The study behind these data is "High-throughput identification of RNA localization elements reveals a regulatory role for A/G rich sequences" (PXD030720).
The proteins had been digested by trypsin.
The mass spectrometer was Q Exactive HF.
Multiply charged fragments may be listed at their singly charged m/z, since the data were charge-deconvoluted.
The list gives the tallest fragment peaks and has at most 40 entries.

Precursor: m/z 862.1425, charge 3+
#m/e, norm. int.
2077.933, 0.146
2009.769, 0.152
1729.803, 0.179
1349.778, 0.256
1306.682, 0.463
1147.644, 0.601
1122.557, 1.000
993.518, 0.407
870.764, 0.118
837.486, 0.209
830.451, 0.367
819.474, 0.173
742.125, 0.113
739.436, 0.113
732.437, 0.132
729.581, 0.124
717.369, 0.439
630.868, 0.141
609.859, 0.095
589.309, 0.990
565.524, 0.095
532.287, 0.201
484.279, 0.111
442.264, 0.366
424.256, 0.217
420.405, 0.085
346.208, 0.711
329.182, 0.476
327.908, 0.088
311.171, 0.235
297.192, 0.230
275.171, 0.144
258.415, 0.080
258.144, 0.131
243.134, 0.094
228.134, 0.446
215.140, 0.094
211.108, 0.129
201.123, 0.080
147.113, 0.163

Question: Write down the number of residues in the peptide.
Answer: 24 residues in total.

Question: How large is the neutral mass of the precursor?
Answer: 2583.406 Da, where the mass equals 3 times (m/z − 1.00728).

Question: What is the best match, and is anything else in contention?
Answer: VQTLPAKPSAATLALEYLQGWAQK, probability 0.99

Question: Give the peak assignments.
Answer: 147.113: y1, 211.108: b2-NH3, 215.140: int TL, 228.134: b2, 243.134: int LE, 258.144: y2-NH3, 275.171: y2, 297.192: int PAK, 311.171: b3-H2O, 329.182: b3, 346.208: y3, 424.256: b4-H2O, 442.264: b4, 532.287: y4, 589.309: y5, 630.868: b13-H2O++, 717.369: y6, 830.451: y7, 993.518: y8, 1122.557: y9, 1147.644: b12-H2O, 1306.682: y11, 1349.778: b14

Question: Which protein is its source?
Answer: Cholesin (Chlsn, Q9CXL3), residues 88 to 111.

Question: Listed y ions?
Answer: y1, y2, y3, y4, y5, y6, y7, y8, y9 and y11.